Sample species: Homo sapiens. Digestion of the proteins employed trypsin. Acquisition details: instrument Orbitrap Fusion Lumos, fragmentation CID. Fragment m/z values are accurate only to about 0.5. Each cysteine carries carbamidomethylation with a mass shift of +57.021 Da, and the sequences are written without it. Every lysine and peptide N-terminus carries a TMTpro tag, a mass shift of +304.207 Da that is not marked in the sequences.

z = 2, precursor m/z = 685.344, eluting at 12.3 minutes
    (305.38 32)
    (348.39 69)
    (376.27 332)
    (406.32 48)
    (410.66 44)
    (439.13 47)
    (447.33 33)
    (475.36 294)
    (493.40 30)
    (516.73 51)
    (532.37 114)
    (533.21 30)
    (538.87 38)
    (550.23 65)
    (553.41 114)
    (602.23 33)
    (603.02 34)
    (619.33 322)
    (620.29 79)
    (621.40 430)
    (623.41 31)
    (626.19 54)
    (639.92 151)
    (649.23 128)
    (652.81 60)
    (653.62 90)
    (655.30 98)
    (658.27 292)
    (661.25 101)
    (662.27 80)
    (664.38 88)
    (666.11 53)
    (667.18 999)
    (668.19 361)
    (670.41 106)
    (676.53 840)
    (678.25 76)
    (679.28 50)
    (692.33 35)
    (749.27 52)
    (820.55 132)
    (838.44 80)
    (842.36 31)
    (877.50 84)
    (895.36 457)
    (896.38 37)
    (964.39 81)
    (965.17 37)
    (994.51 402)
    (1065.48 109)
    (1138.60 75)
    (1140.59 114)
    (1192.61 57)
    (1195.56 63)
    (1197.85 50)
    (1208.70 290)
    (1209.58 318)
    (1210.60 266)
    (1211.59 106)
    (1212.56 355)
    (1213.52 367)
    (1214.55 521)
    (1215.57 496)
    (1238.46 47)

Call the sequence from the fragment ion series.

The precursor appears at m/z 685.344 with charge 2+; its neutral mass is 1368.673 Da.

y-ion ladder, read starting at the C-terminus, from H2O plus a proton (19.018):
y? 406.32: +387.30 = a gap, not read here
y? 493.40: +87.08 = S
y? 550.23: +56.83 = G
y? 621.40: +71.17 = A
y? 678.25: +56.85 = G
y? 838.44: +160.19 = C(+57.02)
y? 895.36: +56.92 = G
y? 994.51: +99.15 = V
What is left from the last y ion to MH+: 375.17 = A with the terminal +304.21

The b series goes from the N-terminus, and its starting value is a proton (1.007):
b1 376.27: +375.26 = A with the terminal +304.21
b2 475.36: +99.09 = V
b3 532.37: +57.01 = G
b4 692.33: +159.96 = C(+57.02)
b? 820.55: +128.22 = maybe Q, or A + G; order not shown
b? 877.50: +56.95 = G
b? 964.39: +86.89 = S
b? 1138.60: +174.21 = maybe S + S
b? 1195.56: +56.96 = G
Spacing between the final b ion and MH+ minus water: 156.11 = R

What the steps support is AVGCGAGS<gap 174.21>GR; they leave the rest open.

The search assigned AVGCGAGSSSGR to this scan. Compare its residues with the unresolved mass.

174.21: SS, 174.064 by calculation
Total: 1368.674 Da calculated, 1368.673 Da from the precursor.

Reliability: confident
Annotated peaks: y4 (406.32) | y5 (493.40) | y6 (550.23) | y7 (621.40) | y8 (678.25) | y9 (838.44) | y10 (895.36) | y11 (994.51) | b1 (376.27) | b2 (475.36) | b3 (532.37) | b4 (692.33) | b6 (820.55) | b7 (877.50) | b8 (964.39) | b10 (1138.60) | b11 (1195.56) | y8-NH3 (661.25) | a1 (348.39) | a2 (447.33) | a4 (664.38) | precursor-H2O^2+ (676.53) | y10 13C (896.38)